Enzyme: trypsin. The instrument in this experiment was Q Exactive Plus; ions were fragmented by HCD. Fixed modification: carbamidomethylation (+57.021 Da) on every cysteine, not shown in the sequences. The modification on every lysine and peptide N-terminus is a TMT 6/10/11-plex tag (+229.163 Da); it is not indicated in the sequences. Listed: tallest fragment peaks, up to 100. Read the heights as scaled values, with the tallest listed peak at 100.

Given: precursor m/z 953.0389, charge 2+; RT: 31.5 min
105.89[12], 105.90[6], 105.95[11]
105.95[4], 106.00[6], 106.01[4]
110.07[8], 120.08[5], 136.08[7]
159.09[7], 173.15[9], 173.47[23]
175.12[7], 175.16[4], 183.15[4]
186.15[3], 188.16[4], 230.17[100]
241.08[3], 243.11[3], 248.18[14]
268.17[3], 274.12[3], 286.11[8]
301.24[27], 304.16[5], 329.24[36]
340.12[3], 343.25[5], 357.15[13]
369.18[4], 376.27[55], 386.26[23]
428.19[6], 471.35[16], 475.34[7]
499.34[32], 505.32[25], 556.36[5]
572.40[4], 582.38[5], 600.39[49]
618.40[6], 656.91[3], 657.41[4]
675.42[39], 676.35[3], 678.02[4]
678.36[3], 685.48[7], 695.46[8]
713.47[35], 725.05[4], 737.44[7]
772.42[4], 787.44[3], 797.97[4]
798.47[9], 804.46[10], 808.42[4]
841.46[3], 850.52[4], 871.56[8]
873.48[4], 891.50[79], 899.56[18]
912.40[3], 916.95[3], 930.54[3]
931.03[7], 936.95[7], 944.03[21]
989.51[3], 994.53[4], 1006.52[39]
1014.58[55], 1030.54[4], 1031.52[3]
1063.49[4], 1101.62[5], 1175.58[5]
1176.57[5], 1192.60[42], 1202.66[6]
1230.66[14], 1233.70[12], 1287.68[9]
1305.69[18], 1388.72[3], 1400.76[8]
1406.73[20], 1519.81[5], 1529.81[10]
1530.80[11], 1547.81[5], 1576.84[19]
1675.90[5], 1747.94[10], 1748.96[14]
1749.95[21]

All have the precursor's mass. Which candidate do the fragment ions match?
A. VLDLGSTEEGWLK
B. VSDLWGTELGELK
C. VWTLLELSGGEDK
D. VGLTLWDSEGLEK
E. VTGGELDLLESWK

VGLTLWDSEGLEK, choice D. The number of matched b and y ions is 5 for A, 8 for B, 4 for C, 24 for D and 6 for E.

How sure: 99%
What each peak is:
376.27  y1
505.32  y2
618.40  y3
675.42  y4
804.46  y5
891.50  y6
1006.52  y7
1192.60  y8
1305.69  y9
1406.73  y10
1519.81  y11
1576.84  y12
329.24  b1
386.26  b2
499.34  b3
600.39  b4
713.47  b5
899.56  b6
1014.58  b7
1101.62  b8
1230.66  b9
1287.68  b10
1400.76  b11
1529.81  b12
657.41  y4-H2O
787.44  y5-NH3
873.48  y6-H2O
989.51  y7-NH3
1175.58  y8-NH3
1388.72  y10-H2O
582.38  b4-H2O
695.46  b5-H2O
301.24  a1
471.35  a3
572.40  a4
685.48  a5
871.56  a6
1202.66  a9
944.03  prec-H2O^2
159.09  W immonium
230.17  whole tag
1530.80  b12 iso1